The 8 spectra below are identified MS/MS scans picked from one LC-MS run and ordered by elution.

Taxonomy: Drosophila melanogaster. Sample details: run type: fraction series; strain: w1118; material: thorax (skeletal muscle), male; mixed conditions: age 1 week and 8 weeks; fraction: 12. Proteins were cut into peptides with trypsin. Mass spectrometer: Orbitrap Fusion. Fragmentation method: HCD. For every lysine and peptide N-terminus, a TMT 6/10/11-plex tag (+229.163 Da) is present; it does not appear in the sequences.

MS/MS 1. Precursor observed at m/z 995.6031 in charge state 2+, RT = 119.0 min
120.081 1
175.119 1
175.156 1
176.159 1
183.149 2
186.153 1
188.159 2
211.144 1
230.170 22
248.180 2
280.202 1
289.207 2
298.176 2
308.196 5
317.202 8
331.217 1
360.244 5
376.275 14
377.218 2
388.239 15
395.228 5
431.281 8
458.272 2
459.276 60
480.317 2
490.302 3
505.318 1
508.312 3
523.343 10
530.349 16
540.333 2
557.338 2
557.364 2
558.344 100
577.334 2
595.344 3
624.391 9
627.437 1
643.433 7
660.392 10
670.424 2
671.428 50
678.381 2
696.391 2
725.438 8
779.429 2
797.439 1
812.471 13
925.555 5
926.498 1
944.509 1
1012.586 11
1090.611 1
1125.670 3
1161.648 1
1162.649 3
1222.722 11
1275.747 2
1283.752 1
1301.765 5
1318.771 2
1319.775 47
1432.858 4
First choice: SAAVIPPISLSTTFK, confident, 99%
Peaks accounted for: {"558.344": "b4", "459.276": "b3", "671.428": "b5", "1319.775": "y10", "230.170": "whole tag", "530.349": "a4", "388.239": "b2", "376.275": "y1", "812.471": "y5", "1222.722": "y9", "1012.586": "y7", "660.392": "y10^2", "523.343": "y2", "624.391": "y3", "725.438": "y4", "431.281": "a3", "317.202": "b1", "643.433": "a5", "1301.765": "y10-H2O", "395.228": "int PPIS", "308.196": "int IPP", "925.555": "y6", "360.244": "a2", "1432.858": "y11", "508.312": "int PPISL", "1125.670": "y8", "595.344": "int PPISLS", "298.176": "int PIS", "289.207": "a1", "183.149": "int IP-CO", "540.333": "b4-H2O", "211.144": "int IP", "120.081": "imm F"}

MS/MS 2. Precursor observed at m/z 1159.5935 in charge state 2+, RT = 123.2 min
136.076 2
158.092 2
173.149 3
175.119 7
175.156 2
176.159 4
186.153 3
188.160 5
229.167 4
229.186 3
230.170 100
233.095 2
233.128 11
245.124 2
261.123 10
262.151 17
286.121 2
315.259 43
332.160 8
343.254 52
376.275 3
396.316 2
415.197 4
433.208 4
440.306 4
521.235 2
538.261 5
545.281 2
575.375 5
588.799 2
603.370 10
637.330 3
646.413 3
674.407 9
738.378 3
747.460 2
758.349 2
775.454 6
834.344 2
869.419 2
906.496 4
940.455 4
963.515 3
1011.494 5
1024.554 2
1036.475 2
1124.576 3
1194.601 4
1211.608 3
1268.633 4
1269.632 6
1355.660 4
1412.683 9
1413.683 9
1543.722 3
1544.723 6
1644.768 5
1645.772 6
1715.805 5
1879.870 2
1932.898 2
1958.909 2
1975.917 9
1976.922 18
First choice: LPYATMGSGSLAAMTVFESR, confident, 99%
Peaks accounted for: {"230.170": "whole tag", "343.254": "b1", "315.259": "a1", "1976.922": "y19+i", "262.151": "y2", "233.128": "int PY-CO", "603.370": "b3", "261.123": "int PY", "1413.683": "y14+i", "1975.917": "y19", "674.407": "b4", "1412.683": "y14", "332.160": "int PYA", "175.119": "y1", "1645.772": "y16+i", "775.454": "b5", "1544.723": "y15+i", "1269.632": "y12+i", "1011.494": "y9", "575.375": "a3", "1644.768": "y16", "538.261": "y4", "1715.805": "y17", "1268.633": "y12", "906.496": "b6", "940.455": "y8", "433.208": "int PYAT", "440.306": "b2", "1194.601": "b10", "1355.660": "y13", "1543.722": "y15", "1124.576": "y10", "738.378": "y6", "646.413": "a4", "637.330": "y5", "1211.608": "y11", "963.515": "b7", "869.419": "y7", "245.124": "y2-NH3", "1958.909": "y19-NH3", "136.076": "imm Y", "747.460": "a5", "521.235": "y4-NH3", "158.092": "y1-NH3", "233.095": "int TM"}

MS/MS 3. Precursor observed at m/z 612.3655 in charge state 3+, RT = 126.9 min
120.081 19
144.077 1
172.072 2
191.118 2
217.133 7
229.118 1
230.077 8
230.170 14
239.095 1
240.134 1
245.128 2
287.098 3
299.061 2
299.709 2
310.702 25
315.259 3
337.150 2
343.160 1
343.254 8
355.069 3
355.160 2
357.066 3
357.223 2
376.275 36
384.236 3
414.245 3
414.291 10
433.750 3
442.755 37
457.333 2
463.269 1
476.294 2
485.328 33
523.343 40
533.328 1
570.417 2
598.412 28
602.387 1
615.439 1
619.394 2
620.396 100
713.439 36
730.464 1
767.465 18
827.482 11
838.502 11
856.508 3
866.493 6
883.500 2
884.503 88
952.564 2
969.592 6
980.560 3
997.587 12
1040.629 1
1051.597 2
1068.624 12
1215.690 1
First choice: IAAIDNGLAFPFK, confident, 99%
Peaks accounted for: {"620.396": "y3", "884.503": "b7", "523.343": "y2", "713.439": "b5", "376.275": "y1", "485.328": "b3", "598.412": "b4", "310.702": "y3^2", "120.081": "imm F", "767.465": "y4", "230.170": "whole tag", "997.587": "b8", "1068.624": "b9", "838.502": "y5", "827.482": "b6", "414.291": "b2", "343.254": "b1", "230.077": "int DN", "217.133": "int FP-CO", "969.592": "a8", "866.493": "b7-H2O", "287.098": "int DNG", "856.508": "a7", "315.259": "a1", "384.236": "y4^2", "980.560": "b8-NH3", "476.294": "y6^2", "245.128": "int FP", "570.417": "a4", "172.072": "int NG", "1051.597": "b9-NH3", "457.333": "a3", "602.387": "y3-H2O", "229.118": "int ID", "144.077": "int NG-CO", "343.160": "int IDN", "1040.629": "a9", "1215.690": "b10"}

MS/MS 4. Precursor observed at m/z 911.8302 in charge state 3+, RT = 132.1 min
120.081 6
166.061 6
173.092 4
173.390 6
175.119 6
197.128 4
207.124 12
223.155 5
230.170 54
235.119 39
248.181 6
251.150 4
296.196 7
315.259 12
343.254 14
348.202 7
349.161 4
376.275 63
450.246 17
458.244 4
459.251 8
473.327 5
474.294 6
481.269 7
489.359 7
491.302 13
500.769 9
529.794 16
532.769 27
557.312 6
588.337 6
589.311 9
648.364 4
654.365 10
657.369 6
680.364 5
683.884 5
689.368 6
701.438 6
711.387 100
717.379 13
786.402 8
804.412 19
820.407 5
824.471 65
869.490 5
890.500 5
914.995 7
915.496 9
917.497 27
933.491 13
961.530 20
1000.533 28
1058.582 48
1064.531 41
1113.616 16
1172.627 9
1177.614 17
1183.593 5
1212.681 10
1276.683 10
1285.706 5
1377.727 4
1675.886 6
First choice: IMNESLM[+15.9949]LVTALNPHIGYDK, confident, 99%
Peaks accounted for: {"711.387": "y4", "824.471": "y5", "376.275": "y1", "230.170": "whole tag", "1058.582": "y7", "1064.531": "b7", "235.119": "int PH", "1000.533": "y16-NH3^2", "917.497": "b6", "961.530": "y6", "804.412": "b5", "1177.614": "b8", "1113.616": "b8-CH4SO", "529.794": "y7^2", "343.254": "b1", "491.302": "y2", "717.379": "b4", "315.259": "a1", "207.124": "int PH-CO", "1212.681": "b9-CH4SO", "654.365": "y3", "1276.683": "b9", "1172.627": "y8", "786.402": "b5-H2O", "348.202": "int PHI", "481.269": "y6^2", "588.337": "b3", "1675.886": "b13", "474.294": "b2", "1285.706": "y9", "223.155": "int HI-CO", "890.500": "prec-CH4SO^3", "251.150": "int HI", "1377.727": "b10", "349.161": "int NPH", "173.092": "int TA"}

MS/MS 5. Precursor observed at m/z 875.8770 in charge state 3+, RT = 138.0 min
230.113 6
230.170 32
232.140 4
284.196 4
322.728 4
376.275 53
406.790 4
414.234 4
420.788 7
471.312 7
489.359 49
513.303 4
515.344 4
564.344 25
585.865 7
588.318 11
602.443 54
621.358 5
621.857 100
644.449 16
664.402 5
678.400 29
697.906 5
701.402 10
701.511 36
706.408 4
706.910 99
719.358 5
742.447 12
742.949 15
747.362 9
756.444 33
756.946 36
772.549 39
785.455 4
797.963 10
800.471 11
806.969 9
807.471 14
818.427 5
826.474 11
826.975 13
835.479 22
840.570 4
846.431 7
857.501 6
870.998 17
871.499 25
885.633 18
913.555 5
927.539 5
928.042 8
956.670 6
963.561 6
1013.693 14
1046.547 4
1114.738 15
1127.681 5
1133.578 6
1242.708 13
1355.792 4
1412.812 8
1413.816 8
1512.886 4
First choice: GKPVTADDLGVTGALAVLLK, confident, 99%
Peaks accounted for: {"621.857": "b8^2", "706.910": "b10^2", "602.443": "y3", "376.275": "y1", "489.359": "y2", "772.549": "y5", "701.511": "y4", "756.946": "b11^2+i", "756.444": "b11^2", "230.170": "whole tag", "678.400": "b9^2", "871.499": "b14^2+i", "564.344": "b7^2", "835.479": "b13^2", "885.633": "y6", "870.998": "b14^2", "644.449": "b2", "1114.738": "y9", "807.471": "b12^2+i", "1013.693": "y8", "826.975": "b13-H2O^2+i", "1242.708": "b8", "826.474": "b13-H2O^2", "797.963": "b12-H2O^2", "806.969": "b12^2", "1413.816": "b10+i", "928.042": "b15^2+i", "1412.812": "b10", "420.788": "b4^2", "471.312": "b5^2", "956.670": "y7", "230.113": "int TGA", "697.906": "b10-H2O^2", "927.539": "b15^2", "1127.681": "b7", "322.728": "b2^2", "840.570": "b4", "284.196": "int LAV", "1355.792": "b9"}

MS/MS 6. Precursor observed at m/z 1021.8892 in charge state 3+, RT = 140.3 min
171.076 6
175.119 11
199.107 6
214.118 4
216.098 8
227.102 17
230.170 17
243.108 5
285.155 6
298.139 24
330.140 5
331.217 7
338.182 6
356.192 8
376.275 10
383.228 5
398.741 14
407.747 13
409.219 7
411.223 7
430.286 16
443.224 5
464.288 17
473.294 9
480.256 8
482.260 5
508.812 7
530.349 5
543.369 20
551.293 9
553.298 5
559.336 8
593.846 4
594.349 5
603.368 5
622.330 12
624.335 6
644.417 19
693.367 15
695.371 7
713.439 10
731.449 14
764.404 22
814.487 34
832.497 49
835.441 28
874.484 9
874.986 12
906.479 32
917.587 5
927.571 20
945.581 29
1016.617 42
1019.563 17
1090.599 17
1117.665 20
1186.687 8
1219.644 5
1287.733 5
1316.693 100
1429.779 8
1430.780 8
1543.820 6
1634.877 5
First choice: TVLTSTIATSTSQNLPEALAAAAAAAAYR, confident, 99%
Peaks accounted for: {"1316.693": "y14", "832.497": "b6", "1016.617": "b8", "814.487": "b6-H2O", "906.479": "y10", "945.581": "b7", "835.441": "y9", "298.139": "int PEA", "764.404": "y8", "927.571": "b7-H2O", "543.369": "b3", "1117.665": "b9", "644.417": "b4", "227.102": "int PE", "230.170": "whole tag", "1090.599": "y12", "1019.563": "y11", "430.286": "b2", "693.367": "y7", "731.449": "b5", "622.330": "y6", "175.119": "y1", "713.439": "b5-H2O", "551.293": "y5", "1186.687": "b10-H2O", "480.256": "y4", "356.192": "int QNL", "1430.780": "y15+i", "1429.779": "y15", "216.098": "int SQ", "409.219": "y3", "411.223": "int LPEA", "331.217": "b1", "1543.820": "y16", "199.107": "int PE-CO", "338.182": "y2", "285.155": "int AAAA", "1287.733": "b11-H2O", "330.140": "int SQN", "1219.644": "y13", "1634.877": "b14", "917.587": "a7", "482.260": "int PEALA", "553.298": "int PEALAA", "243.108": "int QN", "443.224": "int SQNL", "214.118": "int AAA"}

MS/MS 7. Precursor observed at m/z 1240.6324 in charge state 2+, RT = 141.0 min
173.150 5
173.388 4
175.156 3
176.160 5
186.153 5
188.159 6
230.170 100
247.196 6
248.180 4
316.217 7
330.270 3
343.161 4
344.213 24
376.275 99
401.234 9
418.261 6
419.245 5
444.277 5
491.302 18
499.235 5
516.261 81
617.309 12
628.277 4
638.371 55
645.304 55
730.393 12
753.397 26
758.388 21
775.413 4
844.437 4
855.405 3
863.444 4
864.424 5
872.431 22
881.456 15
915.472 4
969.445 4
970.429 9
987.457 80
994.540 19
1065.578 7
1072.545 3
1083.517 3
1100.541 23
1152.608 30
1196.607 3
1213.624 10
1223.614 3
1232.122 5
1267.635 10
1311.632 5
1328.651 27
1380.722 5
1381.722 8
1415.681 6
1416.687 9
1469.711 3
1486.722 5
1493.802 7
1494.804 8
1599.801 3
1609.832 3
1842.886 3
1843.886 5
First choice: NGDELNDLLDSALQDFDK, confident, 99%
Peaks accounted for: {"230.170": "whole tag", "376.275": "y1", "516.261": "b3", "987.457": "b7", "645.304": "b4", "638.371": "y3", "1152.608": "y8", "1328.651": "b10", "753.397": "y4", "344.213": "b1", "1100.541": "b8", "872.431": "b6", "758.388": "b5", "994.540": "y6", "491.302": "y2", "881.456": "y5", "617.309": "a4", "730.393": "a5", "1213.624": "b9", "1267.635": "y9", "970.429": "b7-NH3", "401.234": "b2", "1416.687": "b11+i", "1494.804": "y11+i", "1381.722": "y10+i", "316.217": "a1", "1493.802": "y11", "1065.578": "y7", "1415.681": "b11", "1232.122": "prec-NH3^2", "1380.722": "y10", "1486.722": "b12", "864.424": "y5-NH3", "499.235": "b3-NH3", "1843.886": "b15+i", "1311.632": "b10-NH3", "969.445": "b7-H2O", "343.161": "int LND", "844.437": "a6", "863.444": "y5-H2O", "628.277": "b4-NH3", "1083.517": "b8-NH3", "1196.607": "b9-NH3", "1072.545": "a8", "1842.886": "b15", "1599.801": "b13", "855.405": "b6-NH3"}

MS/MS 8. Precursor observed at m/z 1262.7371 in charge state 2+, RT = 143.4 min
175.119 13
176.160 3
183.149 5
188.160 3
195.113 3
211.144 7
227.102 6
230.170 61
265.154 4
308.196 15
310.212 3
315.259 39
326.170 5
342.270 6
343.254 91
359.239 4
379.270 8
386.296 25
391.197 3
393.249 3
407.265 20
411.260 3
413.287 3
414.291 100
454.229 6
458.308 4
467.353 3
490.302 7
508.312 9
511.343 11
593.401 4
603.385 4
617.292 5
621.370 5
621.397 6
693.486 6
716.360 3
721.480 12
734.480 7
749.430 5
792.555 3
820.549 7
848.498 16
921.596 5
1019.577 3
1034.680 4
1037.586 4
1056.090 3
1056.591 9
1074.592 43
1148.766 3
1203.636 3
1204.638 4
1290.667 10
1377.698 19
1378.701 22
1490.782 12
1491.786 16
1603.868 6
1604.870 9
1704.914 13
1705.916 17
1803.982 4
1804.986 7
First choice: LAPPLVTLLSSEPEVQYVALR, confident, 99%
Peaks accounted for: {"414.291": "b2", "343.254": "b1", "230.170": "whole tag", "1074.592": "y9", "315.259": "a1", "386.296": "a2", "1378.701": "y12+i", "407.265": "int PPLV", "1377.698": "y12", "1705.916": "y15+i", "848.498": "y7", "1491.786": "y13+i", "308.196": "int PPL", "1704.914": "y15", "175.119": "y1", "721.480": "b5", "1490.782": "y13", "511.343": "b3", "1290.667": "y11", "1604.870": "y14+i", "1056.591": "y9-H2O", "508.312": "int PPLVT", "820.549": "b6", "211.144": "int PL", "1804.986": "y16+i", "621.397": "int PPLVTL", "693.486": "a5", "454.229": "int PEVQ", "227.102": "int EP", "1603.868": "y14", "921.596": "b7", "749.430": "y6", "183.149": "int PL-CO", "621.370": "y5", "617.292": "int PEVQY", "326.170": "int PEV", "1034.680": "b8", "1204.638": "y10+i", "1803.982": "y16", "359.239": "y3", "458.308": "y4", "1056.090": "y19^2", "792.555": "a6", "716.360": "int PEVQYV", "310.212": "int PLV", "411.260": "int PLVT", "391.197": "int VQY", "1203.636": "y10", "195.113": "int PP"}